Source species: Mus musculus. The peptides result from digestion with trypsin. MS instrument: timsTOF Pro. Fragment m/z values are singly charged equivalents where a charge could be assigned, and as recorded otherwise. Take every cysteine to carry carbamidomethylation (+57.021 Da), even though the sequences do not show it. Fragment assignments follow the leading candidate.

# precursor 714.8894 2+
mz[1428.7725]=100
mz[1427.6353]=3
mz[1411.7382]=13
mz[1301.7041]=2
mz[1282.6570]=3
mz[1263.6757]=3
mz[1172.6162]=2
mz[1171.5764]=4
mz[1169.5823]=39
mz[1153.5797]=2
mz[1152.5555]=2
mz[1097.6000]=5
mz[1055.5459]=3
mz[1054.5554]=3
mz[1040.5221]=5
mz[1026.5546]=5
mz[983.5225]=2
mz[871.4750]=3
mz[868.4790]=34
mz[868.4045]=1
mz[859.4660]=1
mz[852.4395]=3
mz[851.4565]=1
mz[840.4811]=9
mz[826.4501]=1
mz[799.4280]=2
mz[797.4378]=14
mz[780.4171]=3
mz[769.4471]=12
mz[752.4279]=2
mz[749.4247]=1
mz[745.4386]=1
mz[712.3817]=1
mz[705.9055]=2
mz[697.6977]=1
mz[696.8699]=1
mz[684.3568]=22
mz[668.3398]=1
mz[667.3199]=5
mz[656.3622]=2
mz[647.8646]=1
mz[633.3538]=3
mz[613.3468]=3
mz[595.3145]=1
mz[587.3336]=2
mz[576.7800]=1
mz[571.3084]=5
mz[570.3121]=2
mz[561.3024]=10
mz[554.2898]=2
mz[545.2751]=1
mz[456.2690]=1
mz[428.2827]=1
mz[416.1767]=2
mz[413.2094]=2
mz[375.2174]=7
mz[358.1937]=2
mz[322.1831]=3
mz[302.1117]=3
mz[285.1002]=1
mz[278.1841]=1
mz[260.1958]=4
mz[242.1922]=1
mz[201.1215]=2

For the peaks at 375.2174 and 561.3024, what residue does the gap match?
The spacing of 186.0850 matches tryptophan (W), whose residue mass is 186.0793.

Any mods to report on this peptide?
No.

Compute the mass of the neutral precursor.
The neutral mass is 1427.764 Da, from (m/z − 1.00728) × 2.

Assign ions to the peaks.
y2 = 260.1958, y3 = 375.2174, y4 = 561.3024, y7 = 859.4660, b3 = 456.2690, b4 = 570.3121, b5 = 684.3568, b6 = 797.4378, b7 = 868.4790, b8 = 1054.5554, b9 = 1169.5823, b10 = 1282.6570, y3-NH3 = 358.1937, b5-NH3 = 667.3199, b6-NH3 = 780.4171, b7-NH3 = 851.4565, b9-NH3 = 1152.5555, b9-NH3^2+ = 576.7800, a5 = 656.3622, a6 = 769.4471, a7 = 840.4811, a8 = 1026.5546, p = 1428.7725, WD internal = 302.1117

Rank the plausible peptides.
RLWNNLAWDLK
Estimated confidence: 99%

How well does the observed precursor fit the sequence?
With a calculated m/z of 714.8910, the error comes to -2.2 ppm.

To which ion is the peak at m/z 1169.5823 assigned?
That peak, m/z 1169.5823, is b9: the first 9 residues (RLWNNLAWD), charge 1+.

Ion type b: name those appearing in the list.
b3, b4, b5, b6, b7, b8, b9 and b10.

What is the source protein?
Epididymis-specific alpha-mannosidase (Man2b2, O54782), residues 806 to 816.